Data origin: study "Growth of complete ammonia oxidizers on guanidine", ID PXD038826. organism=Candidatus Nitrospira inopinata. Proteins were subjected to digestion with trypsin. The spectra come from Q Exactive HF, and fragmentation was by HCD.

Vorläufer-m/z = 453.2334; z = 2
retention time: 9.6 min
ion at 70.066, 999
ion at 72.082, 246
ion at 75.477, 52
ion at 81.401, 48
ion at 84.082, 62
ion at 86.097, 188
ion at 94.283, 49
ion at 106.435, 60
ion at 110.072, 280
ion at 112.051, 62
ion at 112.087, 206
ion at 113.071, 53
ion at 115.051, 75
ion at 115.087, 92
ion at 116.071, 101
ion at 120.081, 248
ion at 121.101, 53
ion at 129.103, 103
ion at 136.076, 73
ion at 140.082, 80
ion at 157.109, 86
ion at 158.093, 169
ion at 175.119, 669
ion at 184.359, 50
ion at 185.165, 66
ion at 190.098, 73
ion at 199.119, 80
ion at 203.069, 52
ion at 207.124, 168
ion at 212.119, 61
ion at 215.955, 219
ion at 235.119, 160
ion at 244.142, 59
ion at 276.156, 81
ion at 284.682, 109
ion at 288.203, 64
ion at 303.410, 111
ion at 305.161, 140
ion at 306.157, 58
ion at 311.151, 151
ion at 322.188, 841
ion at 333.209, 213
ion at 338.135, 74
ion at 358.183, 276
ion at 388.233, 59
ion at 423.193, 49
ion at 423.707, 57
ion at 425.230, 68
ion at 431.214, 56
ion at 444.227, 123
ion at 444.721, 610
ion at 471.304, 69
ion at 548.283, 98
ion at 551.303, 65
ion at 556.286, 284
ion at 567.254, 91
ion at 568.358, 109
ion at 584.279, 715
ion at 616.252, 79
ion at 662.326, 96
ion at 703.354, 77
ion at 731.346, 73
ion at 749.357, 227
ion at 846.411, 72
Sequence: RSNPEFR, 99%
Modified residues: none; Formula: C38H60N14O12; Calculated mass: 904.4515 Da; Precursor mass error: +0.8 ppm; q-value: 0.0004; Source protein: DUF465 domain-containing protein (NITINOP_2798, A0A0S4KX20); Observed mass: 904.452 Da; Residues whose order the peaks leave open: P4-E5
Annotation:
mz,ion
175.119,y1
322.188,y2
548.283,y4
662.326,y5
749.357,y6
244.142,b2
358.183,b3
584.279,b5
731.346,b6
157.109,y1-H2O
158.093,y1-NH3
305.161,y2-NH3
567.254,b5-NH3
556.286,a5
703.354,a6
444.227,parent-H2O^2+
444.721,parent-NH3^2+
70.066,Imm-P
112.087,Imm-R-NH3
120.081,Imm-F